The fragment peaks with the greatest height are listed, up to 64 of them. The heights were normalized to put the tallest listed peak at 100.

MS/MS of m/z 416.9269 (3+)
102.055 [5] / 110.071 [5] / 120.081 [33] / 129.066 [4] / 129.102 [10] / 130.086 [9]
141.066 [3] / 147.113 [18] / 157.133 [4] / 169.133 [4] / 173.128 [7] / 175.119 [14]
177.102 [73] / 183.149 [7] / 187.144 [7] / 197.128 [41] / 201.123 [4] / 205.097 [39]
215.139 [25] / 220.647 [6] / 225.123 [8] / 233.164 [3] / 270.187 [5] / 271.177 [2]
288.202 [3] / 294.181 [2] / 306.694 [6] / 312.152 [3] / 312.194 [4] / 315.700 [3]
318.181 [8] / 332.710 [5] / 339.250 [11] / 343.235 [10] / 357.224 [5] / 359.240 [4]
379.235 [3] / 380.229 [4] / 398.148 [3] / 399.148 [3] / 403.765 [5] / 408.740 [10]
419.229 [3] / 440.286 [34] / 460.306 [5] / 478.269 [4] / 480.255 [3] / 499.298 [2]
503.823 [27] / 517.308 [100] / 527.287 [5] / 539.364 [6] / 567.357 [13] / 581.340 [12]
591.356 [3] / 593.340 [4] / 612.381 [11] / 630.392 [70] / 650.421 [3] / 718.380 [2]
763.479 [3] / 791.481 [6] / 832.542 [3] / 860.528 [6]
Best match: ELSIRPIPPVK 0.99
Modified residues: none
Chemical formula: C58H101N15O15
Calculated monoisotopic mass: 1247.7602 Da
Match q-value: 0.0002
Neutral mass: 1247.759 Da
Fragment ions:
102.06	a1
129.10	y1-18
130.09	y1-17
147.11	y1
215.14	a2
220.65	y4^2
225.12	b2-18
294.18	int(PPV)
312.15	b3-18
343.24	y3
357.22	int(SIR)
403.77	y7^2
440.29	y4
460.31	y8^2
503.82	y9^2
581.34	b5-18
650.42	y6
791.48	b7-18

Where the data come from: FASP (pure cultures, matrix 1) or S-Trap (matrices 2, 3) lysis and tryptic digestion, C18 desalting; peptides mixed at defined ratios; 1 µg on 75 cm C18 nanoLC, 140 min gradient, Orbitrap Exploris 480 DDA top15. The digestion used trypsin. Instrument and fragmentation method: Orbitrap Exploris 480, HCD.